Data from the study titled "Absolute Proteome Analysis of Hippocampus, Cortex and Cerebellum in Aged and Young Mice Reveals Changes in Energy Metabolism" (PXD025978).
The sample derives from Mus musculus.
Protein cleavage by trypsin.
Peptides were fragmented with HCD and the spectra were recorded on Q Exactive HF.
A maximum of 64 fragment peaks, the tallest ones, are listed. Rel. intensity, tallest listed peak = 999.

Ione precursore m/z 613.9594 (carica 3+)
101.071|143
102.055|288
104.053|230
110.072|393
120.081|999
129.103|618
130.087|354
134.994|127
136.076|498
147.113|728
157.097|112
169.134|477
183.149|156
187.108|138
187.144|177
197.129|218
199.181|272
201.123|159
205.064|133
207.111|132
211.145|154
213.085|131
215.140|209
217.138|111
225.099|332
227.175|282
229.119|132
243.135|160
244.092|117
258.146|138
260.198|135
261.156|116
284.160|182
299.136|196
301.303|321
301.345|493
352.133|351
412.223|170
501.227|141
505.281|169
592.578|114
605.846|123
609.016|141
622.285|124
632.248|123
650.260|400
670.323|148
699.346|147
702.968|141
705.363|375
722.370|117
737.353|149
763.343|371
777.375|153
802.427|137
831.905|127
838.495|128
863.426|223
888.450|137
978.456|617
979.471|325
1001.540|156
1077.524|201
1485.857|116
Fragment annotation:
  147.113 y1
  260.198 y2
  505.281 y4
  705.363 y6
  863.426 y8
  978.456 y9
  1077.524 y10
  205.064 b2
  352.133 b3
  650.260 b6
  763.343 b7
  129.103 y1-H2O
  130.087 y1-NH3
  632.248 b6-H2O
  699.346 b7-CH4SO
  299.136 int(PSN)
  102.055 Imm-E
  104.053 Imm-M
  120.081 Imm-F
Candidate: M[Oxidation]GFPSNIVDSAAENMIK
Assignment confidence: confident, 99%
Runners-up: none
Mods: oxidation on M1
Precursor mass error: +1.1 ppm
Cleavages seen: 10 of 16
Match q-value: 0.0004
Order taken from the database: M1-G2, P4-N6, S10-A11, A12-E13, N14-M15